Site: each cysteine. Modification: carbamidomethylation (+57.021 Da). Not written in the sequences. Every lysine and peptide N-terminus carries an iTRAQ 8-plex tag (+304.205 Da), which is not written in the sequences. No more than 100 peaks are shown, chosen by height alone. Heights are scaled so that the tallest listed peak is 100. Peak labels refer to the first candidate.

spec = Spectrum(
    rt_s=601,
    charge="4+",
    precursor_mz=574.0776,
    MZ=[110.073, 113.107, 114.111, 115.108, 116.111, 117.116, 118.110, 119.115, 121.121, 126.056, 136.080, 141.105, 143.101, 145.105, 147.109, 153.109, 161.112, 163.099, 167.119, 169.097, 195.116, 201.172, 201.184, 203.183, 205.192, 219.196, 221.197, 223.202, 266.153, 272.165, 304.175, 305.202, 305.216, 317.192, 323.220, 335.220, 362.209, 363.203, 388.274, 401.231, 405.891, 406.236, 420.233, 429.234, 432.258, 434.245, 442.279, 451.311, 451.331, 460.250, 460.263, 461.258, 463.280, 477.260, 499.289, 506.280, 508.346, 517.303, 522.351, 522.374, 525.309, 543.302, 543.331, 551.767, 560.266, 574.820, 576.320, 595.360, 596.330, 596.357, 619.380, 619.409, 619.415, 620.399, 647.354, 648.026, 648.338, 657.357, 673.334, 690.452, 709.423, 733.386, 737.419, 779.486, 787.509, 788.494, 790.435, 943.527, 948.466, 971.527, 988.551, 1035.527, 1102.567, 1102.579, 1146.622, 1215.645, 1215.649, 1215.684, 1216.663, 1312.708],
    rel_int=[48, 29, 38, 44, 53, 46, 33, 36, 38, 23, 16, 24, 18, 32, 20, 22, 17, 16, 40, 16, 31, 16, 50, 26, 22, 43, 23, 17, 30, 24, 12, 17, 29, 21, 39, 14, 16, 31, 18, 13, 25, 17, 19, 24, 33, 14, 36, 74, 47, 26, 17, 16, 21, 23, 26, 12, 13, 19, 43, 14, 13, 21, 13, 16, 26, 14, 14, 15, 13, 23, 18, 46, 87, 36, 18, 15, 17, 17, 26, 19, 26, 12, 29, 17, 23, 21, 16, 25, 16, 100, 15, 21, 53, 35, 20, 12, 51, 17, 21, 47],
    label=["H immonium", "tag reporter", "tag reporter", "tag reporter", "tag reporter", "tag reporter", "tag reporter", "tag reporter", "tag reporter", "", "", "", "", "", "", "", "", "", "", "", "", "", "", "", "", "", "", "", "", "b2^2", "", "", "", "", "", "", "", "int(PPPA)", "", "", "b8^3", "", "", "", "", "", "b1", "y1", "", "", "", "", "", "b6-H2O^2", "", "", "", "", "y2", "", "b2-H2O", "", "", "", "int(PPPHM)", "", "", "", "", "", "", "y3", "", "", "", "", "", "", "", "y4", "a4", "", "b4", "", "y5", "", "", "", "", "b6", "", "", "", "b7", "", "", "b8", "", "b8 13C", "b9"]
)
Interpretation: HTPPPHMIPPPPAPAK - 0.99
PTMs: only the fixed ones
Monoisotopic mass: 2292.3026 Da
Error: -9.3 ppm
Cleavages seen: 12 of 15
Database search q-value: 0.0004
Measured neutral mass: 2292.281 Da

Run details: Sample species: Arachis hypogaea. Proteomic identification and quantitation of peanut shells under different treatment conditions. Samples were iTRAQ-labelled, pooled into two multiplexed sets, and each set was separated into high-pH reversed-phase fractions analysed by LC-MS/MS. Sample conditions: run type: fraction series; material: shell; extract: high-pH reversed-phase peptide fraction; itraq channels: mixed treatment conditions. The protease used was trypsin. Data were collected on TripleTOF 5600.